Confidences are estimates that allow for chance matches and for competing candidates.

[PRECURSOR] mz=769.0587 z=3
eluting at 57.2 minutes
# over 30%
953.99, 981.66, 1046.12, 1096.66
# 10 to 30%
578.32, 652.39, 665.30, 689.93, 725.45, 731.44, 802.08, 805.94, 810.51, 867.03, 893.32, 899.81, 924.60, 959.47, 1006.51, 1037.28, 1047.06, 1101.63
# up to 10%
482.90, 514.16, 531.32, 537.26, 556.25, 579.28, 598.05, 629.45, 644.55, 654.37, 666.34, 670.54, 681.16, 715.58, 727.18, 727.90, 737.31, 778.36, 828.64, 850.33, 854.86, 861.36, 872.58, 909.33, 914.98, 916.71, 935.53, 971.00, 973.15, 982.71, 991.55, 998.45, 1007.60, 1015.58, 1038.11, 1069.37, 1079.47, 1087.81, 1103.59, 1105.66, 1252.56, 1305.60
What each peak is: y4+ at 537.26; y5+ +N[Deamidated] at 652.39; y7+ +KI at 893.32; y8++ +A at 482.90; y9+ +D at 1079.47; y10++ +D at 598.05; y11++ +L at 654.37; y12++ +A at 689.93; y14++ +QI at 810.51; y15++ +I at 867.03; y15+++ at 578.32; y16++ +D at 924.60; y17++ +N at 981.66; y18++ +E at 1046.12; y19++ +T at 1096.66; y19+++ at 731.44; b9+ at 998.45; b18++ at 1015.58; b8-H2O+ at 909.33; b18-H2O++ at 1006.51
Best candidate: ITENDIQIALDDAKIN[Deamidated]FNEK (85%); else ITENDIQIALDDAKINFN[Deamidated]EK (15%)
The peaks do not settle the modification site.
Modifications: deamidation on N16
Monoisotopic mass: 2304.1485 Da
Matched intensity: 52%
Backbone bonds with an ion: 15 of 19
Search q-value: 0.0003
Source protein: Apolipoprotein B-100 (APOB, P04114)
Residues: 2151-2170

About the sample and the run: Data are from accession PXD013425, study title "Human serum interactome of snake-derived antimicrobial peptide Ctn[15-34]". Sample from Homo sapiens. Protease for the digest: trypsin. Fragmentation: CID; instrument: LTQ Orbitrap Velos. Fragment tolerance: 0.5 m/z.